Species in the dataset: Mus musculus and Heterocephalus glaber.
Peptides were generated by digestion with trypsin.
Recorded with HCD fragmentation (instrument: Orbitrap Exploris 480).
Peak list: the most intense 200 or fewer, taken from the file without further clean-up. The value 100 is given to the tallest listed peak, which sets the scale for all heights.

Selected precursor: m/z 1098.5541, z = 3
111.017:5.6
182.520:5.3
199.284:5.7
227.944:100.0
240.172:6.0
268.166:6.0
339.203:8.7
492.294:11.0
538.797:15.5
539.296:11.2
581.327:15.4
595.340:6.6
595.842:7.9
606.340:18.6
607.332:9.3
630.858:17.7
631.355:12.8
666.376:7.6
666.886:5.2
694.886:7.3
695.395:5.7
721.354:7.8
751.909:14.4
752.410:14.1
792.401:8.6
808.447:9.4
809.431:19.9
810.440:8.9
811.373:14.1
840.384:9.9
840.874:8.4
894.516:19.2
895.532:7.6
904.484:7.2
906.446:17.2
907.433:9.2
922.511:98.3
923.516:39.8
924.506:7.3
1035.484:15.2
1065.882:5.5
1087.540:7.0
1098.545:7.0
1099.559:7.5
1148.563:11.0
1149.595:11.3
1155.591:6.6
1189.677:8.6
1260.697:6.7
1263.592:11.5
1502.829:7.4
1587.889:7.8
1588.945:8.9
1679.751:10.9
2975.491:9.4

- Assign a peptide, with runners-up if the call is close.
  SLRDHSLLPGIAAGNIGPNM[Oxidation]DLENADNGFLR
Certainty: 0.99

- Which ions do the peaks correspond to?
  492.294: y4, 606.340: y5, 721.354: y6, 792.401: y7, 906.446: y8, 1035.484: y9, 1148.563: y10, 1263.592: y11, 811.373: y14^2, 809.431: b7, 922.511: b8, 538.797: b10^2, 1189.677: b11, 595.340: b11^2, 1260.697: b12, 630.858: b12^2, 666.376: b13^2, 694.886: b14^2, 1502.829: b15, 751.909: b15^2, 808.447: b16^2, 894.516: a8, 1098.545: p^3, 268.166: int LPG, 339.203: int PGIA, 539.296: b10^2 13C, 595.842: b11^2 13C, 631.355: b12^2 13C, 752.410: b15^2 13C, 810.440: b7 13C, 923.516: b8 13C

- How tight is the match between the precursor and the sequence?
  Theory gives m/z 1098.5492; the error is then +4.4 ppm.